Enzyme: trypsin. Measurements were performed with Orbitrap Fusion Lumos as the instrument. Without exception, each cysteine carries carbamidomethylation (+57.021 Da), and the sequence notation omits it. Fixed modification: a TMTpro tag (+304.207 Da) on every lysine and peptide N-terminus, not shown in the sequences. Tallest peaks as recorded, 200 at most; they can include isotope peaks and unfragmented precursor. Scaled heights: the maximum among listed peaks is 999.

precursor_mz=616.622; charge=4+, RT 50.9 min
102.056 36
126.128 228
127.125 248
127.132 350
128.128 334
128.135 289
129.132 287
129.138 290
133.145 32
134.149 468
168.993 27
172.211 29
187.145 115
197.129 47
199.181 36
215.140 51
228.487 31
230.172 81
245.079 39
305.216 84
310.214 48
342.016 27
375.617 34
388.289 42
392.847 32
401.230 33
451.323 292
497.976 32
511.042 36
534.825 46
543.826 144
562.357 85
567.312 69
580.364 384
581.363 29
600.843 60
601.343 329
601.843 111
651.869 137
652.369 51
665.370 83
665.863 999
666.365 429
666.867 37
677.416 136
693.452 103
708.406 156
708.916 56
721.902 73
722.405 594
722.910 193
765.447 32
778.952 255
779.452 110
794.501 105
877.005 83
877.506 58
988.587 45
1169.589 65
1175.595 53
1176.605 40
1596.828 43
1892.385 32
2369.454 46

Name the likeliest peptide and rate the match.
FDSKDEILLTLEK
Reliability: 0.99
Next best: n/a

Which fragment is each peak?
102.056 = imm. E, 126.128 = reporter ion, 127.125 = reporter ion, 127.132 = reporter ion, 128.128 = reporter ion, 128.135 = reporter ion, 129.132 = reporter ion, 129.138 = reporter ion, 133.145 = reporter ion, 134.149 = reporter ion, 187.145 = int(LT-CO), 197.129 = int(LT-H2O), 215.140 = int(LT), 245.079 = int(DE), 305.216 = tag ion, 451.323 = y1, 534.825 = b4-H2O 2+, 543.826 = b4 2+, 562.357 = y2-H2O, 567.312 = b2, 580.364 = y2, 581.363 = y2 isotope, 601.343 = b5 2+, 601.843 = b5 2+ isotope, 665.863 = b6 2+, 666.365 = b6 2+ isotope, 666.867 = b6 2+ 2nd isotope, 693.452 = y3, 722.405 = b7 2+, 722.910 = b7 2+ isotope, 778.952 = b8 2+, 779.452 = b8 2+ isotope, 794.501 = y4, 877.005 = b10-H2O 2+, 877.506 = b10-H2O 2+ isotope

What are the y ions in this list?
y1, y2, y3 and y4.

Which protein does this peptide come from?
Mitochondrial-processing peptidase subunit alpha (Pmpca, Q9DC61), residues 122 to 134.

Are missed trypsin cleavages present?
The chain stayed uncut after K4, which makes 1.

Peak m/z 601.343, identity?
The signal at m/z 601.343 is annotated b5 2+: the first 5 residues (FDSKD), charge 2+.